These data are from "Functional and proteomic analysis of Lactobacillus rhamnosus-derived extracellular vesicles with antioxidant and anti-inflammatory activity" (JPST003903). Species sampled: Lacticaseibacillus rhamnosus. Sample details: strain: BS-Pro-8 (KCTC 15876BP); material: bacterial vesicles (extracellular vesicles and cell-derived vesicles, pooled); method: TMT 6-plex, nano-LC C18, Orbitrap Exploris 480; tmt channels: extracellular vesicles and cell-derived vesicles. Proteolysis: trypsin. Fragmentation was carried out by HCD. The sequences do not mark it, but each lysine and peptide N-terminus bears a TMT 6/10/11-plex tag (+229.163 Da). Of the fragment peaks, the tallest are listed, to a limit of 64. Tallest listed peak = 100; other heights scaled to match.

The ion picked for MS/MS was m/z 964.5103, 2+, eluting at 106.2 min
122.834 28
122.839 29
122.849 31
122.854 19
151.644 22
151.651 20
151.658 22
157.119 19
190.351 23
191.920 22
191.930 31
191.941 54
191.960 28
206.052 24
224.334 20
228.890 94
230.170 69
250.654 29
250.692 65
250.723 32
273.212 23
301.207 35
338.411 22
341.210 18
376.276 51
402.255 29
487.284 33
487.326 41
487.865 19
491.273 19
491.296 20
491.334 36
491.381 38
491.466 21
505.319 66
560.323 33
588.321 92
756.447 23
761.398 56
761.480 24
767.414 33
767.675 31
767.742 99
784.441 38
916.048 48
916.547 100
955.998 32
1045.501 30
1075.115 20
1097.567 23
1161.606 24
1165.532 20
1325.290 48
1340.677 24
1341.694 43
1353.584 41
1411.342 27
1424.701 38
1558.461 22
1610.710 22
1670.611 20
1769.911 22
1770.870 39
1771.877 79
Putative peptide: ATGEPVVYDFDEK
How sure: secure, 99%
PTMs: only the fixed ones
Molecular formula: C82[13C]8H136N16[15N]2O28
Mass error: +4.1 ppm
Intensity explained: 25%
Cleavages seen: 8 of 12
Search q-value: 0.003
Protein match: 2,3-bisphosphoglycerate-dependent phosphoglycerate mutase (gpmA, A0A2A5L7N8)
Protein's organism: Lacticaseibacillus rhamnosus
Peptide ends: one end was not made by the enzyme
Fragment ions:
ion	m/z
intact tag	230.17
a1+	273.21
b1+	301.21
y1+	376.28
b2+	402.26
y2+	505.32
a4+	560.32
b4+	588.32
a6+	756.45
y4+	767.41
b6+	784.44
p-NH3++	956.00
y6+	1045.50
b9+	1161.61